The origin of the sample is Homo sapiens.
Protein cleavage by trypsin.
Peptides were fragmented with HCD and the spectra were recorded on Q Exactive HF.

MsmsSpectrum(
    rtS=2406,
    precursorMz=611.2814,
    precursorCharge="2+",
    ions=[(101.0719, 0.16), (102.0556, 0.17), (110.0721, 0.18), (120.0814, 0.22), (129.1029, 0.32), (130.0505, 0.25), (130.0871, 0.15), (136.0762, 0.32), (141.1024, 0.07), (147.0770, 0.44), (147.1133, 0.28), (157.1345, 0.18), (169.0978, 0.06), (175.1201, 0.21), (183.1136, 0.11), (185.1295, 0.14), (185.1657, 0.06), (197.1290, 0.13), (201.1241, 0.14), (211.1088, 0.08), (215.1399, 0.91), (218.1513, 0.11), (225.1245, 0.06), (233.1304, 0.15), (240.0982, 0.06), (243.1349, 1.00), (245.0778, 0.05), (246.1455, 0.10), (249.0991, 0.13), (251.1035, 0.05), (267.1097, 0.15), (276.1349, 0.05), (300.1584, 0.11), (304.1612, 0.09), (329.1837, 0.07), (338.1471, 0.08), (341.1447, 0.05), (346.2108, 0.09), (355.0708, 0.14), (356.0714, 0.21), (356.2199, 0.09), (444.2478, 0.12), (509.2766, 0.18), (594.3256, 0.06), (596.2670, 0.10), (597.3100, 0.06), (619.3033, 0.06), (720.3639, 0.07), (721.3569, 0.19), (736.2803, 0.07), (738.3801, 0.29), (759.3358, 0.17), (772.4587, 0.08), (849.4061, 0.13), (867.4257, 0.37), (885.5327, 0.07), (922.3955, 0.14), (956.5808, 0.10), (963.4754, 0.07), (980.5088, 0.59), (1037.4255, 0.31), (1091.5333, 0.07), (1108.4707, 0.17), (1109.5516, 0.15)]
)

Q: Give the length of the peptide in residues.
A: It has 9 residues.

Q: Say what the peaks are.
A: 175.1201: y1 +R; 304.1612: y2 +E; 596.2670: y4 +YE; 759.3358: y5 +Y; 922.3955: y6 +Y; 1037.4255: y7 +D; 1108.4707: y8 +A; 185.1295: b2 +IA; 300.1584: b3 +D; 157.1345: a2; 102.0556: imm E; 136.0762: imm Y

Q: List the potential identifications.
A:
1) IADYYYEER: 0.99

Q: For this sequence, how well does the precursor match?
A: The error is +10.9 ppm, given a calculated m/z of 611.2748.